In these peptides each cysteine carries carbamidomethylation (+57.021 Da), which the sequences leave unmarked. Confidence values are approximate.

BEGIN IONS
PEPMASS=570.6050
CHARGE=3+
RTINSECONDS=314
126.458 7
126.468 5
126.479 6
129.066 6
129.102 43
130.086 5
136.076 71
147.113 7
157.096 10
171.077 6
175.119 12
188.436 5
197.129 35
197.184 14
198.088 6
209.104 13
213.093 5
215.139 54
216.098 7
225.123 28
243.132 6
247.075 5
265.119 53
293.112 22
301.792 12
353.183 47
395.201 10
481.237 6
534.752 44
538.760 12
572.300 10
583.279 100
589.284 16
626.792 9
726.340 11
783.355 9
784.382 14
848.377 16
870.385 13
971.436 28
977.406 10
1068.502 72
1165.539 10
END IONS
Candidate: ELQSSPPTSGHGHGYR 99%
PTMs: none | Intensity explained: 63% | Backbone bonds with an ion: 11 of 15 | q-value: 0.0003 | Source protein: Attractin/MKLN-like beta-propeller domain-containing protein (SMACR_08932, A0A8S8ZS68) | Organism: Sordaria macrospora | Measured neutral mass: 1708.793 Da
Marked peaks: {"175.12": "y1", "395.20": "y3", "589.28": "y5", "726.34": "y6", "783.36": "y7", "870.39": "y8", "971.44": "y9", "1068.50": "y10", "534.75": "y10^2", "1165.54": "y11", "583.28": "y11^2", "626.79": "y12^2", "243.13": "b2", "225.12": "b2-18", "353.18": "b3-18", "215.14": "a2", "198.09": "internal QS-18", "216.10": "internal QS", "136.08": "Y immonium"}

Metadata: Derived from Sordaria macrospora. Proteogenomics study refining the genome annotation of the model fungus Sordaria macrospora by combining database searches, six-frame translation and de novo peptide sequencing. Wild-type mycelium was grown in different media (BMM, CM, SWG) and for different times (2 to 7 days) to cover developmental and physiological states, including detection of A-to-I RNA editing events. Recorded for this sample: strain: R19027 (wild type); genotype: wild type; genome: PRJNA391581; material: mycelium; time: 7 days; medium: BMM liquid medium; method: trypsin digestion, pH 8. The peptides come from proteins digested with trypsin.